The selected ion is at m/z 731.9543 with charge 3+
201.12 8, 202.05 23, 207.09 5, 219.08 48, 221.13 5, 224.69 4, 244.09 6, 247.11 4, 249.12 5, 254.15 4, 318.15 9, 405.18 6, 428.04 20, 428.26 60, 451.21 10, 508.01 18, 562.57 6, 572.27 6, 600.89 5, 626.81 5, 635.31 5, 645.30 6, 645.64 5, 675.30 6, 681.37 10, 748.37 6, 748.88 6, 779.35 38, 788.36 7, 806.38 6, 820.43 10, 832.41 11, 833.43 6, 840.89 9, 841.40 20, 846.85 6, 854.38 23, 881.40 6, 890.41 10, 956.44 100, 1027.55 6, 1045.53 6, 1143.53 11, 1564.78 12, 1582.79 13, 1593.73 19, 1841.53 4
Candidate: AM(ox)VSPFHS(ph)PPST(ph)PSS(ph)PGVR (0.45) / AM(ox)VSPFHS(ph)PPS(ph)TPSS(ph)PGVR (0.15) / AM(ox)VS(ph)PFHSPPST(ph)PSS(ph)PGVR (0.10) / AM(ox)VSPFHS(ph)PPST(ph)PS(ph)SPGVR (0.05) / something else (0.25)
Same sequence; the site is what is uncertain.
Measured neutral mass: 2192.841 Da
What each peak is (top candidate): b2 at 219.08 | b3-64 at 254.15 | b3 at 318.15 | b4 at 405.18 | y4 at 428.26 | y11-98^2 at 572.27 | y7-98 at 681.37 | y7 at 779.35 | y11-98 at 1143.53

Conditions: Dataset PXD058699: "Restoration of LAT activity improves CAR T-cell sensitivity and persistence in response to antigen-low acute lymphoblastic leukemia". This sample is of Homo sapiens origin. The enzyme used for digestion was trypsin. Run on Q Exactive HF-X. Processing: isotope clusters collapsed and converted to charge 1; other peaks left as measured.